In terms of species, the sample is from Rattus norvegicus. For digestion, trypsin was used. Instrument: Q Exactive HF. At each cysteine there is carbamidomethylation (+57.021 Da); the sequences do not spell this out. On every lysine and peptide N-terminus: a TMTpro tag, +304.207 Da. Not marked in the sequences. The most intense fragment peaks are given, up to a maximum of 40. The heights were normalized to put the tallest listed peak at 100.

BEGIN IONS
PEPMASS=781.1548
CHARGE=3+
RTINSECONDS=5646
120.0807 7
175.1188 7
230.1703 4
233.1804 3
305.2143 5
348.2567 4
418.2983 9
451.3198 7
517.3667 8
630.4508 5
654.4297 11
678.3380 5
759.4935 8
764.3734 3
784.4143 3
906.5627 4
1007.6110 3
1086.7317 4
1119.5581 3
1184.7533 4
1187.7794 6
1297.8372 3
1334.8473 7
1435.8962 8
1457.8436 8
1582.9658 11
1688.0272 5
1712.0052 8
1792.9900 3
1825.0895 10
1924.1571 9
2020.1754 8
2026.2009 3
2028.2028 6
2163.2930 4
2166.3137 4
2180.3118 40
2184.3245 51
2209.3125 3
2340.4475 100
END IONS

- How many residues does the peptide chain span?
  It has 15 residues.

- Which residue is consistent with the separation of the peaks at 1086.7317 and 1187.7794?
  For a gap of 101.0477, the match is threonine (T), with residue mass 101.0477.

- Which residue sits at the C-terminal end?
  Arginine (R)

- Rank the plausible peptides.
  #1 LVLEFTFTKPVLAVR	0.99

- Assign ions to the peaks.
  175.1188: y1; 654.4297: y6; 1086.7317: y7; 1187.7794: y8; 1334.8473: y9; 1435.8962: y10; 1582.9658: y11; 1712.0052: y12; 1825.0895: y13; 1924.1571: y14; 418.2983: b1; 517.3667: b2; 630.4508: b3; 759.4935: b4; 906.5627: b5; 1007.6110: b6; 1688.0272: b9; 120.0807: imm F; 305.2143: tag ion

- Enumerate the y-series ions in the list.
  y1, y6, y7, y8, y9, y10, y11, y12, y13 and y14.